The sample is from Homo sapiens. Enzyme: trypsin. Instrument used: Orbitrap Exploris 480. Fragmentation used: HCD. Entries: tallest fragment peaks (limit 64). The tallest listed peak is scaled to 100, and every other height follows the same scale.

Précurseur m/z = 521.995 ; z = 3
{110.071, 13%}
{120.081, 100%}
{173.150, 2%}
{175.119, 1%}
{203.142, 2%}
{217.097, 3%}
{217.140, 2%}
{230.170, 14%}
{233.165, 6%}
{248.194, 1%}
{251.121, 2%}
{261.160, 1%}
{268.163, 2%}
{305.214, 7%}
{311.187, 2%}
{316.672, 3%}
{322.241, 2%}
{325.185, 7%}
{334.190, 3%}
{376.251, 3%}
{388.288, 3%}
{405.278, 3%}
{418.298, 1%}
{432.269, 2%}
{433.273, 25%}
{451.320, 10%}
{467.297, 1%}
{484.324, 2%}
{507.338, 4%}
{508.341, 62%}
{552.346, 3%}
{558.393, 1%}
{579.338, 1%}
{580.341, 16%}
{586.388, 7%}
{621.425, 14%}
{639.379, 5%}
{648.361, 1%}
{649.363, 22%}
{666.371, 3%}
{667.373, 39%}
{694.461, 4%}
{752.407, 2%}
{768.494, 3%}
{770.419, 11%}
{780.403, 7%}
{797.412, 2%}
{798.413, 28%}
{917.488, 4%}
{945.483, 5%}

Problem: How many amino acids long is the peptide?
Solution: 11 amino acid residues.

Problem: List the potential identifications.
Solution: [+304.2071]-APLHFPIPVIR
Estimated confidence: 0.90

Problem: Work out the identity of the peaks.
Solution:
H immonium	110.071
F immonium	120.081
y1	175.119
tag ion	305.214
b1	376.251
y4-NH3	467.297
y4	484.324
a3	558.393
b3	586.388
y6	694.461
Likely interfering peptide: [+304.2071]-QFSMFLGK[+304.2071], 3+, precursor 522.64. Ions: y1 451.320, y2 508.341, b2 580.341, y3 621.425, b3 667.373, y4 768.494, b4 798.413, b5 945.483